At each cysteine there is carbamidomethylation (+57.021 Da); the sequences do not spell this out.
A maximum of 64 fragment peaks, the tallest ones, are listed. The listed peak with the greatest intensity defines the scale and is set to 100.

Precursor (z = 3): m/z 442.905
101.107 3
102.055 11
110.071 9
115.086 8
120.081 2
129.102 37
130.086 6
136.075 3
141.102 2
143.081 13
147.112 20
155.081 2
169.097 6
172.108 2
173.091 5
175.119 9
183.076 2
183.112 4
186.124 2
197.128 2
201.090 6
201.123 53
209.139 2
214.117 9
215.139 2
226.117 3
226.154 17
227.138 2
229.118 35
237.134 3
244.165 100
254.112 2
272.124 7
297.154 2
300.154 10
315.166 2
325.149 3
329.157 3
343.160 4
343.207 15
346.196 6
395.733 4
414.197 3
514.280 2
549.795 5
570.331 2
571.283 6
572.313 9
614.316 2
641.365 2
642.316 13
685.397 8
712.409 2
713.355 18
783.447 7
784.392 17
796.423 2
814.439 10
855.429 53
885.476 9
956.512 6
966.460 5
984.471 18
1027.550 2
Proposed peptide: VEAAAAEIGRDPK
Estimated confidence: firm, 99%
Also possible: -
PTMs: none
Formula: C56H95N17O20
Calculated monoisotopic mass: 1325.6939 Da
Backbone bonds with an ion: 10 of 12
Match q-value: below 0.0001
Residues the ladder does not order: G9-D11
Annotation: 147.112 is y1 | 244.165 is y2 | 572.313 is y5 | 685.397 is y6 | 814.439 is y7 | 885.476 is y8 | 956.512 is y9 | 1027.550 is y10 | 514.280 is y10^2 | 549.795 is y11^2 | 614.316 is y12^2 | 229.118 is b2 | 300.154 is b3 | 129.102 is y1-18 | 130.086 is y1-17 | 226.154 is y2-18 | 227.138 is y2-17 | 796.423 is y7-18 | 201.123 is a2 | 115.086 is internal AA-28 | 143.081 is internal AA | 214.117 is internal AAA | 254.112 is internal EAA-18 | 272.124 is internal EAA | 329.157 is internal GRD | 343.160 is internal EAAA | 101.107 is immonium K | 102.055 is immonium E

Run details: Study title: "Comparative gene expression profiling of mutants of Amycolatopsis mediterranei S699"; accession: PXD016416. The material is from Amycolatopsis mediterranei S699. The sample: material: cells. The digestion used trypsin. Mass spectrometer: Q Exactive.